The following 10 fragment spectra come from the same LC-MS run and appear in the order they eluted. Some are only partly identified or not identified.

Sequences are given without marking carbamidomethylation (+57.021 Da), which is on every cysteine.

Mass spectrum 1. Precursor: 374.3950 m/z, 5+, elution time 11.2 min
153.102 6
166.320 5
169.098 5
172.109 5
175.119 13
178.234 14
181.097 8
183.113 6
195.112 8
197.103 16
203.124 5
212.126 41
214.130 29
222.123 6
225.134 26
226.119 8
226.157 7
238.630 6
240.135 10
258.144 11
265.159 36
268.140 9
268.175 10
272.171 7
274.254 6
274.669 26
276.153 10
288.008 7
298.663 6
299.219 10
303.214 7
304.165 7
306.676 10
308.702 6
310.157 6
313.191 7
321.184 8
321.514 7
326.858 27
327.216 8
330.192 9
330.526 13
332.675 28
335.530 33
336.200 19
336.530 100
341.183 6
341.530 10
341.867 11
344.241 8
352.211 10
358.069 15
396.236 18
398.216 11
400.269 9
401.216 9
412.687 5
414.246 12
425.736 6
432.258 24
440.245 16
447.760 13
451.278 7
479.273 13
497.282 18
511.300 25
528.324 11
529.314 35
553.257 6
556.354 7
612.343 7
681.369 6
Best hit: VHVNSVNPNYTGGEPKR
P(correct): 0.90
Alternative assignments: -
Calculated monoisotopic mass: 1866.9337 Da; Precursor mass error: +2.6 ppm; Protein match: Homeobox protein Hox-D4 (Hoxd4, P10628); Measured neutral mass: 1866.939 Da
Peak labels:
* 175.119 = y1
* 265.159 = y4 2+
* 303.214 = y2
* 336.200 = b3
* 400.269 = y3
* 511.300 = y4-H2O
* 529.314 = y4

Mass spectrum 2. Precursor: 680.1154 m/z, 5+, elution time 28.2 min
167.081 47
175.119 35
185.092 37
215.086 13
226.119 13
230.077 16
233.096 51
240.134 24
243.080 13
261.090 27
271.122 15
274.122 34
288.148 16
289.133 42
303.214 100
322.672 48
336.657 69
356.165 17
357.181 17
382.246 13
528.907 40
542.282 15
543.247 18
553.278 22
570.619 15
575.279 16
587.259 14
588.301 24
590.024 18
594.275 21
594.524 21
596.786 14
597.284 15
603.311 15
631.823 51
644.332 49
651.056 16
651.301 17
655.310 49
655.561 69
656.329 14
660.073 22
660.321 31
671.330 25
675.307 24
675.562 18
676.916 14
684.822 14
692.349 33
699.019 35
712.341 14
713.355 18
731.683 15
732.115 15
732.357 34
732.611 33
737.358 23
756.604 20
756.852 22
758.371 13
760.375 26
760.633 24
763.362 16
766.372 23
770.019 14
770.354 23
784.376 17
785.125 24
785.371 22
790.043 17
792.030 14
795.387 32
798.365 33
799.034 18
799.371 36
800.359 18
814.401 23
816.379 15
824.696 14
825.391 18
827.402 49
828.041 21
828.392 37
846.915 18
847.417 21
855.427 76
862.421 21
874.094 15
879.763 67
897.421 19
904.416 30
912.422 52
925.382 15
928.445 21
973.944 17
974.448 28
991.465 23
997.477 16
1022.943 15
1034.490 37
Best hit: EMLCKPGVSSDGAEKPSVKEENVNS(ph)PEDKR
P(correct): 0.90
Alternative assignments: -
Calculated monoisotopic mass: 3395.5375 Da; Precursor mass error: +0.9 ppm; Protein match: Transcriptional regulator ATRX (Atrx, Q61687); Measured neutral mass: 3395.541 Da
Peak labels:
* 175.119 = y1
* 233.096 = a2
* 243.080 = b2-H2O
* 261.090 = b2
* 303.214 = y2
* 322.672 = y5 2+
* 356.165 = b3-H2O
* 357.181 = y6-H3PO4 2+
* 382.246 = internal KPGV
* 644.332 = y5
* 713.355 = y6-H3PO4
* 731.683 = y19 3+
* 770.019 = y20 3+
* 770.354 = y20 3+ iso1
* 798.365 = b7-H2O
* 799.034 = y21 3+
* 799.371 = y21 3+ iso1
* 816.379 = b7
* 827.402 = y7-H3PO4
* 828.041 = y22 3+
* 855.427 = y15-H3PO4 2+
* 904.416 = y15 2+
* 912.422 = y25 3+
* 925.382 = y7

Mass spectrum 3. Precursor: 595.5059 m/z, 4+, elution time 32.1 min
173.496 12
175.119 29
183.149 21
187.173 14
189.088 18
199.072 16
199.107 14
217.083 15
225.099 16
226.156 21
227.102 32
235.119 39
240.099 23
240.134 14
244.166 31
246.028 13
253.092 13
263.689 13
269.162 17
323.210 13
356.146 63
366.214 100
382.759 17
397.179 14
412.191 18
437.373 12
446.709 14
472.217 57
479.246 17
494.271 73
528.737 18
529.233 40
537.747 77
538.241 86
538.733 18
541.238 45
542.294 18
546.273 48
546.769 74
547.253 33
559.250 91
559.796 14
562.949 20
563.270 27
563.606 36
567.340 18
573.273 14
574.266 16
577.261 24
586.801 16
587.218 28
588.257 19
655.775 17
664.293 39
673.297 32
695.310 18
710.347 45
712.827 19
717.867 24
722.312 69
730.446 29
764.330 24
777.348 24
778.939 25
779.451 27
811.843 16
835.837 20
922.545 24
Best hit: RAEDSYTSQHTS(ph)PESEGAPHL
P(correct): 0.35
Alternative assignments: RAEDSYTS(ph)QHTSPESEGAPHL - 0.30; RAEDSYT(ph)SQHTSPESEGAPHL - 0.20; RAEDSYTSQHT(ph)SPESEGAPHL - 0.10
The fragments leave the site open.
Protein match: Epidermal growth factor receptor kinase substrate 8-like protein 2 (Eps8l2, Q99K30); Measured neutral mass: 2377.994 Da
Peak labels for the leading candidate:
* 269.162 = y2
* 366.214 = y3
* 412.191 = b7 2+
* 472.217 = b4
* 494.271 = y5
* 541.238 = b5-H2O
* 559.250 = b5
* 588.257 = b10 2+
* 673.297 = b12-H3PO4 2+
* 710.347 = y7
* 722.312 = b6

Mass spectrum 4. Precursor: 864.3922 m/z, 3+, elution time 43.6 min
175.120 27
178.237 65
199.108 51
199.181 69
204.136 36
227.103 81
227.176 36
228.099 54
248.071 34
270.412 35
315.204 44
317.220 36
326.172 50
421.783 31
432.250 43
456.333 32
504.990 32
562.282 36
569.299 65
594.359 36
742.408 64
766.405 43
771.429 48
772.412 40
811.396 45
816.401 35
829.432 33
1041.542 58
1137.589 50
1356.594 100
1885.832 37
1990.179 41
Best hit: LLNS(ph)TNRDDEDTPPNSPNVDLGK
P(correct): 0.55
Alternative assignments: LLNST(ph)NRDDEDTPPNSPNVDLGK - 0.25; LLNSTNRDDEDT(ph)PPNSPNVDLGK - 0.10
The fragments leave the site open.
Protein match: FYVE, RhoGEF and PH domain-containing protein 1 (Fgd1, P52734); Measured neutral mass: 2590.155 Da
Peak labels for the leading candidate:
* 199.181 = a2
* 204.136 = y2
* 227.176 = b2
* 317.220 = y3
* 432.250 = y4
* 569.299 = y11 2+
* 742.408 = y7
* 829.432 = y8
* 1137.589 = y11
* 1356.594 = b12-H3PO4

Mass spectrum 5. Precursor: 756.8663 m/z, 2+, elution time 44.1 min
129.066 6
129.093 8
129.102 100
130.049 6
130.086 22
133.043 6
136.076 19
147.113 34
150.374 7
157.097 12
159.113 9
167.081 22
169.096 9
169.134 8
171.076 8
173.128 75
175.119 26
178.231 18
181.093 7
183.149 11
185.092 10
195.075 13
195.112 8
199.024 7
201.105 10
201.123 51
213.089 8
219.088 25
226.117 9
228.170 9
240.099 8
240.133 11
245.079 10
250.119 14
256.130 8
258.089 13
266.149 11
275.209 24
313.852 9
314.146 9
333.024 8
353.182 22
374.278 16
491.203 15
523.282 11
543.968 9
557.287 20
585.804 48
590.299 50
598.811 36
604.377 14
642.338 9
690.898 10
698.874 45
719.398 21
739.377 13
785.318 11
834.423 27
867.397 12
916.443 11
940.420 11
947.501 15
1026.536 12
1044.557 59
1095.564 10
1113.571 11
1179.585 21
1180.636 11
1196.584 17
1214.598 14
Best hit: SLTS(ph)PLDDTEVKK
P(correct): 0.98
Alternative assignments: -
Calculated monoisotopic mass: 1511.7120 Da; Precursor mass error: +4.0 ppm; Protein match: Vesicle-associated membrane protein-associated protein B (Vapb, Q9QY76); Measured neutral mass: 1511.718 Da
Peak labels:
* 129.102 = y1-H2O
* 130.086 = y1-NH3
* 147.113 = y1
* 173.128 = a2
* 201.123 = b2
* 275.209 = y2
* 374.278 = y3
* 557.287 = y10-H3PO4 2+
* 604.377 = y5
* 719.398 = y6
* 834.423 = y7
* 947.501 = y8
* 1026.536 = y9-H2O
* 1044.557 = y9
* 1113.571 = y10-H3PO4

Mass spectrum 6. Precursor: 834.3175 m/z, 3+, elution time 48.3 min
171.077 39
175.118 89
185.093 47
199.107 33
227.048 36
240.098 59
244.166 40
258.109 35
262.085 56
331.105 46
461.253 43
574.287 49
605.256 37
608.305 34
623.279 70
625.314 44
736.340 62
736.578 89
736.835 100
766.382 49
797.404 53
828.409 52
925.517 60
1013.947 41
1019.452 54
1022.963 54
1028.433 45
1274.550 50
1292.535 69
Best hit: TCSLGEDIHAS(ph)DS(ph)SDSAFQSAR
P(correct): 0.15
Alternative assignments: TCS(ph)LGEDIHASDS(ph)SDSAFQSAR - 0.10; TCSLGEDIHASDS(ph)S(ph)DSAFQSAR - 0.10; TCSLGEDIHAS(ph)DSS(ph)DSAFQSAR - 0.10
The fragments leave the site open.
Measured neutral mass: 2499.931 Da
Peak labels for the leading candidate:
* 175.118 = y1
* 262.085 = b2
* 331.105 = b3-H2O
* 766.382 = y7

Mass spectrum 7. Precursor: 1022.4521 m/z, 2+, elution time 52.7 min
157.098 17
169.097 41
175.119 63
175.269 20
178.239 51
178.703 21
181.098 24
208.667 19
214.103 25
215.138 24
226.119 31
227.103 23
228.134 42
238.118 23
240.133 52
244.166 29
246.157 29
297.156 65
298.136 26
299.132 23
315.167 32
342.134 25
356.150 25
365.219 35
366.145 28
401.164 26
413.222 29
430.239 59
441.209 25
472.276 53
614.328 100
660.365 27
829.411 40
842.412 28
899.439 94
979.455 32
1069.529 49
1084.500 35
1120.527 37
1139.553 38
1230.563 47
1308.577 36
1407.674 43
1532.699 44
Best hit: INSVSSQFS(ph)DGPMPSPSAR
P(correct): 0.98
Alternative assignments: -
Calculated monoisotopic mass: 2042.8769 Da; Precursor mass error: +6.2 ppm; Protein match: Receptor-type tyrosine-protein phosphatase N2 (Ptprn2, P80560); Measured neutral mass: 2042.890 Da
Peak labels:
* 175.119 = y1
* 228.134 = b2
* 246.157 = y2
* 297.156 = b3-H2O
* 298.136 = b3-NH3
* 315.167 = b3
* 430.239 = y4
* 614.328 = y6
* 842.412 = y8
* 899.439 = y9
* 1230.563 = y12-H3PO4
* 1532.699 = y15-H3PO4

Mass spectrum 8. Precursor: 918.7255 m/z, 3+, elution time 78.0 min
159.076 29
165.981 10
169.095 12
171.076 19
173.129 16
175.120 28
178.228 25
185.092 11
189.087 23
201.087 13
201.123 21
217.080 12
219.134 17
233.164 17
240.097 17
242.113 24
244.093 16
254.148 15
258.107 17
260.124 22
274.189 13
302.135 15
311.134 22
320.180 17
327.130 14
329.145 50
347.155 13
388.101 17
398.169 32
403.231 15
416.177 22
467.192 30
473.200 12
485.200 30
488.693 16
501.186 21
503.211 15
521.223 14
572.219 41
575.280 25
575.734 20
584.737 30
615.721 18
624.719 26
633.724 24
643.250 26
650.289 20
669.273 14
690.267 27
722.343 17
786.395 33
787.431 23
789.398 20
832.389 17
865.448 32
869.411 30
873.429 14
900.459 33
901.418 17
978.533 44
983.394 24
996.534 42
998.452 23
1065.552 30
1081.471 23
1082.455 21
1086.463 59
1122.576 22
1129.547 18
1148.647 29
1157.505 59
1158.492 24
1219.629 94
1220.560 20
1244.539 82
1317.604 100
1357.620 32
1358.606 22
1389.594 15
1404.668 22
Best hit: ESDRS(ph)HSGSSSSLLSAGCFFGDEVR
P(correct): 0.25
Alternative assignments: ES(ph)DRSHSGSSSSLLSAGCFFGDEVR - 0.15; ESDRSHS(ph)GSSSSLLSAGCFFGDEVR - 0.10; ESDRSHSGSSS(ph)SLLSAGCFFGDEVR - 0.10
The fragments leave the site open.
Measured neutral mass: 2753.155 Da
Peak labels for the leading candidate:
* 175.120 = y1
* 189.087 = a2
* 217.080 = b2
* 274.189 = y2
* 403.231 = y3
* 467.192 = internal FFGD
* 575.280 = y5
* 633.724 = b12-H2O 2+
* 650.289 = b13-H3PO4 2+
* 690.267 = b13-H2O 2+
* 722.343 = y6
* 869.411 = y7
* 901.418 = y17-NH3 2+
* 1086.463 = y9
* 1157.505 = y10
* 1220.560 = y23-H3PO4 2+
* 1244.539 = y11
* 1357.620 = y12

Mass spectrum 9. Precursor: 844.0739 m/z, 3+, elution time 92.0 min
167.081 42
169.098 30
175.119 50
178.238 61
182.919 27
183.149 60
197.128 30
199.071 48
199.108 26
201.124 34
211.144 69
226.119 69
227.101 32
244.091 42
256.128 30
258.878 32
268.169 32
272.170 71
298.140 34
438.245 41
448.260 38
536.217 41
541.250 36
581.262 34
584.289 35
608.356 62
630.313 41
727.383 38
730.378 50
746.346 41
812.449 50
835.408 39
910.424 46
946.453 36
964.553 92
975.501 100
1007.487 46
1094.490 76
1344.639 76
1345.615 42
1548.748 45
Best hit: TREPFVLEENEIYGFGLPS(ph)PR
P(correct): 0.90
Alternative assignments: -
Calculated monoisotopic mass: 2529.1941 Da; Precursor mass error: +2.3 ppm; Protein match: Vacuolar protein sorting 13D (Vps13d, B1ART2); Measured neutral mass: 2529.200 Da
Peak labels:
* 175.119 = y1
* 272.170 = y2
* 438.245 = y4-H3PO4
* 536.217 = y4
* 608.356 = y6-H3PO4
* 730.378 = b6
* 812.449 = y8-H3PO4
* 910.424 = y8
* 975.501 = y9-H3PO4
* 1344.639 = b11

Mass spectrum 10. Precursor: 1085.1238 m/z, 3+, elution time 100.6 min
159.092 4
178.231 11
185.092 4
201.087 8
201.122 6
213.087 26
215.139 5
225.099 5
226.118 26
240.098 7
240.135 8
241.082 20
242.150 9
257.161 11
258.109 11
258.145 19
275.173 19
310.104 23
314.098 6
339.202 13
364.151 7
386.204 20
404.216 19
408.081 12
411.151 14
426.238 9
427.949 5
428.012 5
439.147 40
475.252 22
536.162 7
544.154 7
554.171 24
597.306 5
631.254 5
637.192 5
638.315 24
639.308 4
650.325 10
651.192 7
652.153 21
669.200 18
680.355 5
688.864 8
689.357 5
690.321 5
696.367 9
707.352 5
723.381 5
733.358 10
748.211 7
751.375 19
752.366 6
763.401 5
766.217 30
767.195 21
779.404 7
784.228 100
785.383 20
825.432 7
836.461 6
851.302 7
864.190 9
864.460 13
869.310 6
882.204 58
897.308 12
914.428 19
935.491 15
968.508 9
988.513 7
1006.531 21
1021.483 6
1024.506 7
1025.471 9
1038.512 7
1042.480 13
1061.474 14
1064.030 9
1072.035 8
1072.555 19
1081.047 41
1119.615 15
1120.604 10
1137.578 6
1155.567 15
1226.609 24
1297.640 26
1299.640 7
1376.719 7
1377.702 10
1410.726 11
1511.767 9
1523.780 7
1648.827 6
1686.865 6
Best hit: (ac)-S(ph)ES(ph)EDDDIPQLSSHTLAALQEFYAEQK
P(correct): 0.99
Alternative assignments: -
Calculated monoisotopic mass: 3252.3425 Da; Precursor mass error: +2.2 ppm; Protein match: EEF1A lysine methyltransferase 1 (Eef1akmt1, Q9CY45); Measured neutral mass: 3252.350 Da
Peak labels:
* 241.082 = b2-H3PO4
* 257.161 = y2-H2O
* 258.145 = y2-NH3
* 275.173 = y2
* 339.202 = internal IPQ
* 364.151 = internal YAE
* 386.204 = y3-H2O
* 404.216 = y3
* 408.081 = b3-H3PO4
* 475.252 = y4
* 638.315 = y5
* 650.325 = internal PQLSSH
* 652.153 = b5-H3PO4
* 785.383 = y6
* 882.204 = b7-H3PO4
* 914.428 = y7
* 968.508 = y17 2+
* 1025.471 = y8-NH3
* 1042.480 = y8
* 1072.035 = y19-H2O 2+
* 1072.555 = y19-NH3 2+
* 1081.047 = y19 2+
* 1137.578 = y20 2+
* 1155.567 = y9
* 1226.609 = y10
* 1297.640 = y11
* 1410.726 = y12
* 1511.767 = y13
* 1648.827 = y14

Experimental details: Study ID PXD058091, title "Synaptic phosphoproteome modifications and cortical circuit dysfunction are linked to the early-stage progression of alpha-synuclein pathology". Sampled organism(s): Mus musculus. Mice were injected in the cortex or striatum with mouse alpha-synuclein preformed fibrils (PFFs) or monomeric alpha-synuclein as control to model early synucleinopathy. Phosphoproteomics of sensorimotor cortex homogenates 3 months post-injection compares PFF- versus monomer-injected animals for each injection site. Experimental condition: strain: C57; material: sensorimotor cortex homogenate; treatment: monomeric alpha-synuclein (control); time: 3 months post-injection; extract: phosphopeptide enrichment (PolyMAC). Peptides were generated by digestion with trypsin. How were the spectra acquired? On Orbitrap Fusion Lumos, using HCD.